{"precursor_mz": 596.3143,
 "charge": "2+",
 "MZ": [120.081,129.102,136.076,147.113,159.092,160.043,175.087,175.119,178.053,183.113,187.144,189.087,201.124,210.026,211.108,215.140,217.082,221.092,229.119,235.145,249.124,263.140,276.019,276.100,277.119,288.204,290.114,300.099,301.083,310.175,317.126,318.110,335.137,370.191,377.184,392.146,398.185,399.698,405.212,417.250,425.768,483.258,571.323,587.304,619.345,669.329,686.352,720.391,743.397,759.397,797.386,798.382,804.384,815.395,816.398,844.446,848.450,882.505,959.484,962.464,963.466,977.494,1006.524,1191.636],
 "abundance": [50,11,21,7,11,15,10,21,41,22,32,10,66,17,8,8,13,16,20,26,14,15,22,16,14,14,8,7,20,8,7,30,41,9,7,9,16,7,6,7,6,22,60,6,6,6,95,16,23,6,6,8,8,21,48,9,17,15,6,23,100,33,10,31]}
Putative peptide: TLEQTTLTER (90%)
PTMs: none
Monoisotopic mass: 1190.6143 Da
Mass error: -0.2 ppm
Matched intensity: 12%
Bond coverage: 6 of 9
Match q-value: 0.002
Taxon: Mus musculus
Residues whose order the peaks leave open: T1-L2, T6-L7, T8-E9
Peaks accounted for: 175.119 is y1, 187.144 is a2, 215.140 is b2, 310.175 is y5 2+, 405.212 is y3, 619.345 is y5, 720.391 is y6, 848.450 is y7, 959.484 is y8-H2O, 977.494 is y8

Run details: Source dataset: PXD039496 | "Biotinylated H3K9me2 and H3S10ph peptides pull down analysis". Sample source (organism): Mus musculus. Proteins were cut into peptides with trypsin. The instrument used was Orbitrap Fusion Lumos. These are deconvoluted peaks, so an ion of higher charge, the precursor included, can appear at its 1+ m/z.